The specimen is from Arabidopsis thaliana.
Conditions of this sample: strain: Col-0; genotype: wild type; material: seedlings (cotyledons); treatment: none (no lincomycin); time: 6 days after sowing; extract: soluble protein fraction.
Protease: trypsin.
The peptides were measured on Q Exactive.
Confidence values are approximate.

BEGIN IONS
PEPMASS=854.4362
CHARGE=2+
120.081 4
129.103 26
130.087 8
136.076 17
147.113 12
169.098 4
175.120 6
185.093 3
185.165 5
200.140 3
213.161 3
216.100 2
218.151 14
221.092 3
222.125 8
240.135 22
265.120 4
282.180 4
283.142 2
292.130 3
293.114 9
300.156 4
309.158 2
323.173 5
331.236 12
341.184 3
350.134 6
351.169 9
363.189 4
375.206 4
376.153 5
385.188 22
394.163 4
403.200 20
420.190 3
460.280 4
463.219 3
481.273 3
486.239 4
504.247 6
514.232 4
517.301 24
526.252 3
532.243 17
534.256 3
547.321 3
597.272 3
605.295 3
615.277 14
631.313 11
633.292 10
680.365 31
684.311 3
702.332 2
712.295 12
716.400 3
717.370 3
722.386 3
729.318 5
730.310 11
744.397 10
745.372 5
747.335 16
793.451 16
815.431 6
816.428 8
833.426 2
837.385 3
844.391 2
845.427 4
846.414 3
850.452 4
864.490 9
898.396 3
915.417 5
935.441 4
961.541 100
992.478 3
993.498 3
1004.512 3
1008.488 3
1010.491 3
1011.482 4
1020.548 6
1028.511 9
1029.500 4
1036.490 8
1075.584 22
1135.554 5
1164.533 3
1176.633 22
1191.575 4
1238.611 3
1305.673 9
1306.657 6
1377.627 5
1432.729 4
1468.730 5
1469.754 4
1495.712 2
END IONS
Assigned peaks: 129.103 y1-H2O, 130.087 y1-NH3, 136.076 imm Y, 147.113 y1, 169.098 int. PA, 200.140 y2-H2O, 216.100 int. TN, 218.151 y2, 221.092 int. YG, 222.125 b2-H2O, 240.135 b2, 265.120 int. YE-CO, 283.142 int. NPA, 293.114 int. YE, 300.156 int. GEL, 331.236 y3, 350.134 int. YGE, 375.206 a3, 376.153 int. YET-H2O, 385.188 b3-H2O, 394.163 int. YET, 403.200 b3, 460.280 y4, 463.219 int. LYGE, 481.273 y9++, 504.247 a4, 514.232 b4-H2O, 517.301 y5, 532.243 b4, 605.295 a5, 615.277 b5-H2O, 631.313 int. PALYGE, 633.292 b5, 680.365 y6, 729.318 b6-H2O, 730.310 b6-NH3, 747.335 b6, 793.451 y7, 844.391 b7, 845.427 precursor-H2O++, 864.490 y8, 898.396 b8-NH3, 961.541 y9, 1010.491 b9-H2O, 1011.482 b9-NH3, 1028.511 b9, 1075.584 y10, 1176.633 y11, 1191.575 b10, 1305.673 y12, 1468.730 y13
Rank 1: [Glu->pyro-Glu]-EKYETNPALYGELAK (0.75)